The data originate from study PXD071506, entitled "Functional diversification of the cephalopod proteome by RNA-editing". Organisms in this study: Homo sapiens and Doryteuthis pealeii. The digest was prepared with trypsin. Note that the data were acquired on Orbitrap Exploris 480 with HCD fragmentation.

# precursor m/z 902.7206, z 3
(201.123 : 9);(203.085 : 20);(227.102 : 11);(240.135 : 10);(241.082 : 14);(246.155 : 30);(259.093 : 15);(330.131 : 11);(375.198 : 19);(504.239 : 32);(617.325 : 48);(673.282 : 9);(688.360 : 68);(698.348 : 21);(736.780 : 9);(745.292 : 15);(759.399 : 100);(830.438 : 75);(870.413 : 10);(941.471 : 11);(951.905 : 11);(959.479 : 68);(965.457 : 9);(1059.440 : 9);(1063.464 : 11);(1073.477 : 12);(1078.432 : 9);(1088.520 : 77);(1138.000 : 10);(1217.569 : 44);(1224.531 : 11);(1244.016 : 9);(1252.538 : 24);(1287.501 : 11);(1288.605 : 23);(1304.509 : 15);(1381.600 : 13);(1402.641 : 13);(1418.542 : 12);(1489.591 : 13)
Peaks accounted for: [(246.155, "y(2)"), (375.198, "y(3)"), (504.239, "y(4)"), (617.325, "y(5)"), (688.360, "y(6)"), (759.399, "y(7)"), (830.438, "y(8)"), (959.479, "y(9)"), (1088.520, "y(10)"), (1217.569, "y(11)"), (1288.605, "y(12)"), (1402.641, "y(13)"), (1073.477, "y(20)^2"), (1138.000, "y(21)^2"), (1252.538, "y(24)^2"), (203.085, "b(2)"), (1304.509, "b(13)"), (1418.542, "b(14)"), (1489.591, "b(15)"), (745.292, "b(15)^2"), (941.471, "y(9)-18"), (1244.016, "y(24)-17^2"), (736.780, "b(15)-17^2"), (241.082, "internal-EE-18"), (259.093, "internal-EE"), (330.131, "internal-AEE")]
Match: AMGGDEGEKEGNENAEEEAAAIEEAR (confidence 99%)
Modifications: none
Molecular formula: C106H168N32O49S
Calculated mass: 2705.1359 Da
Matched intensity: 84%
Bonds covered: 15 of 25
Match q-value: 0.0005
Stretches of unproven order: A1-M2, G3-D5, G7-E13, A25-R26